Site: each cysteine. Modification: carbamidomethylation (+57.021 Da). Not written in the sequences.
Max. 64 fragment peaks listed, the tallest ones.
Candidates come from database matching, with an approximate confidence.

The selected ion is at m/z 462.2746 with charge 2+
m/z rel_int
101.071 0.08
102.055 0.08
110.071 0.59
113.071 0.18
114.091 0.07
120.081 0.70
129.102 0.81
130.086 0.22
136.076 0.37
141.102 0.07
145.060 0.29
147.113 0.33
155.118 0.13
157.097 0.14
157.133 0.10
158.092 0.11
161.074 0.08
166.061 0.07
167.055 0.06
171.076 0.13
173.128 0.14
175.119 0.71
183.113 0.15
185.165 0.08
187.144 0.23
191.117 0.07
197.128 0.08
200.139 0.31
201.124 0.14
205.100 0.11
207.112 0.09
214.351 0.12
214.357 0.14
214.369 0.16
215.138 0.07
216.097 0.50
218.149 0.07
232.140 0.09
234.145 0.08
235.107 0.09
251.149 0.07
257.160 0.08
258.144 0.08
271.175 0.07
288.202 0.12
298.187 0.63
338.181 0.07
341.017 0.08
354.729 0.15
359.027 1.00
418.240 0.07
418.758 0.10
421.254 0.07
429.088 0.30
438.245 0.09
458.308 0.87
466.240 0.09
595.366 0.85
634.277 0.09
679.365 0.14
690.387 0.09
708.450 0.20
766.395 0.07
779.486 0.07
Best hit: SGALHGLLR
Confidence in the match: 0.99
PTMs: none | Elemental formula: C40H70N14O11 | Calculated monoisotopic mass: 922.5348 Da | Cleavages seen: 7 of 8
Fragment matches:
ion	m/z
imm(H)	110.071
b2	145.060
y1-NH3	158.092
y1	175.119
b3	216.097
y2-NH3	271.175
y2	288.202
y5++	298.187
y6++	354.729
y8++	418.758
internal-LHGL	421.254
a5	438.245
y4	458.308
b5	466.240
y5	595.366
y6	708.450
y7	779.486

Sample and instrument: Sample details: organism: microbial mat metagenome (Epsilon- and Gammaproteobacteria); material: filamentous microbial biofilm; setting: shallow-water marine gas vent, about 3 m depth; extract: total protein, Laemmli buffer and urea, in-gel trypsin digest; method: label-free nanoLC-MS/MS, C18, Q Exactive HF, data-dependent acquisition. Protease: trypsin.